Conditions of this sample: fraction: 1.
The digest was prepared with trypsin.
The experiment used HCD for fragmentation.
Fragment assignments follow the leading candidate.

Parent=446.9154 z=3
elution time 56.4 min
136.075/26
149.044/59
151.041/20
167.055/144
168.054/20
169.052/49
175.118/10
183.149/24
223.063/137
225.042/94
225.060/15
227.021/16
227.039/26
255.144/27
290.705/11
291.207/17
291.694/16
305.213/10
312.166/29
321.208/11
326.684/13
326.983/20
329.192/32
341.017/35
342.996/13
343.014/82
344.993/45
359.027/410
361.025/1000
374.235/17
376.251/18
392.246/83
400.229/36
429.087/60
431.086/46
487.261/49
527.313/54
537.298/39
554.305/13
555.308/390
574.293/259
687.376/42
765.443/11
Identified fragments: y1 +R 175.118, y3 +GP 329.192, y4 +A 400.229, y5 +S 487.261, y6 +S 574.293, y7 +I 687.376, b1 +[TMTpro]-S 392.246, b2 +Y 555.308, b4 +PI 765.443, y2-NH3 255.144, y3-NH3 312.166, b2-H2O 537.298, a2 527.313, Y immonium 136.075, tag ion 305.213
Plausible peptides:
#1 [TMTpro]-SYPISSAGPR: high, 99%
Modifications: a TMTpro tag on the N-terminus
Calculated mass: 1337.7264 Da
Explained intensity: 31%
Bonds covered: 8 of 9
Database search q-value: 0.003
Specificity: one end was not made by the enzyme
Order not shown by the fragments: G8-P9